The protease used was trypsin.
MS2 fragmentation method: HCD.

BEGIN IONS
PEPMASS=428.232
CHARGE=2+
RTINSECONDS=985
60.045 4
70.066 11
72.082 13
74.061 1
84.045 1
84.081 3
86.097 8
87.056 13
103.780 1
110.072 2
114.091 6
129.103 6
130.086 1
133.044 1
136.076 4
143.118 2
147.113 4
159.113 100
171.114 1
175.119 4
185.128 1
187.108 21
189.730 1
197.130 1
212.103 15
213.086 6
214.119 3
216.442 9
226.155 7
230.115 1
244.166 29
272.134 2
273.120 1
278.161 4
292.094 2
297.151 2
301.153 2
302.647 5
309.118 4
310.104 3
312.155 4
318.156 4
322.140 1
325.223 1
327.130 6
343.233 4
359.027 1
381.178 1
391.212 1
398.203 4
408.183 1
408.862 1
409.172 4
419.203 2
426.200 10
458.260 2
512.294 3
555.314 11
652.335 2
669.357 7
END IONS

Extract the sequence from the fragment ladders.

The precursor ion at m/z 428.232 carries charge 2+, so its neutral mass is 854.449 Da.

y ladder, starting at 19.018 for water plus a proton, read from the C-terminus:
y1 147.113: +128.095 = K
y2 244.166: +97.053 = P
y3 343.233: +99.067 = V
y4 458.260: +115.027 = D
y5 555.314: +97.054 = P
y6 669.357: +114.043 = N
Intact peptide (MH+) less the final y ion: 186.10 = a gap that could be S + V

Starting from a proton (1.007), the b series reads from the N-terminus:
b2 187.108: +186.101 = a gap that could be S + V
b3 301.153: +114.045 = N
b4 398.203: +97.050 = P

Result: [186.101]NPDVPK, incomplete where a mass is shown.

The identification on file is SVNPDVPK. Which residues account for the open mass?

The gap of 186.101 is SV, calculated 186.100.
Whole peptide: calculated 854.450 Da, measured 854.449.

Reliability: firm
Ions assigned:
147.11 → y1
244.17 → y2
343.23 → y3
458.26 → y4
555.31 → y5
278.16 → y5^2
669.36 → y6
187.11 → b2
301.15 → b3
398.20 → b4
129.10 → y1-H2O
130.09 → y1-NH3
226.16 → y2-H2O
325.22 → y3-H2O
652.34 → y6-NH3
381.18 → b4-NH3
60.05 → a1
159.11 → a2
197.13 → int. VP
212.10 → int. NP
213.09 → int. PD
214.12 → int. VN
312.16 → int. PDV
327.13 → int. NPD
426.20 → int. VNPD
70.07 → immonium P
72.08 → immonium V
84.08 → immonium K-NH3
87.06 → immonium N